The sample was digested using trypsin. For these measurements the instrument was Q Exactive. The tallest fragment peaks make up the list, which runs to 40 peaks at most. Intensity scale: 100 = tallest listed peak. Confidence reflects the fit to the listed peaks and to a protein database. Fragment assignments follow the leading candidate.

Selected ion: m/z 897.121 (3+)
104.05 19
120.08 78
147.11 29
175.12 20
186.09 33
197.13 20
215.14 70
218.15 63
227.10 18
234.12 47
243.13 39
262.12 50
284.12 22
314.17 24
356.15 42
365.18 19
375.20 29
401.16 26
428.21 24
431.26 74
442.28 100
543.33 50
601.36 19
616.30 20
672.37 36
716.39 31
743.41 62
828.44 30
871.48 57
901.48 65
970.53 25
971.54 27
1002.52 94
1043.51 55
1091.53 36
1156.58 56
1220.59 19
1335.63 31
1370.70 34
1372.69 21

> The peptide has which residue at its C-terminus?
Lysine, symbol K.

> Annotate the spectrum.
- imm M, 104.05
- imm F, 120.08
- y1, 147.11
- int AN, 186.09
- a2, 215.14
- y2, 218.15
- int PE, 227.10
- b2, 243.13
- b3, 314.17
- int PEE, 356.15
- b4, 428.21
- y4, 431.26
- y6, 601.36
- int PEEIF, 616.30
- y7, 716.39
- y9, 901.48
- y10, 1002.52
- b9, 1043.51
- b10, 1156.58
- y12, 1220.59
- y13, 1335.63

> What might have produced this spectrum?
* EIANPEEIFLVVDSMTGQDAVNVAK - 98%

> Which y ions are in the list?
y1, y2, y4, y6, y7, y9, y10, y12 and y13.

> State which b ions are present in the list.
b2, b3, b4, b9 and b10.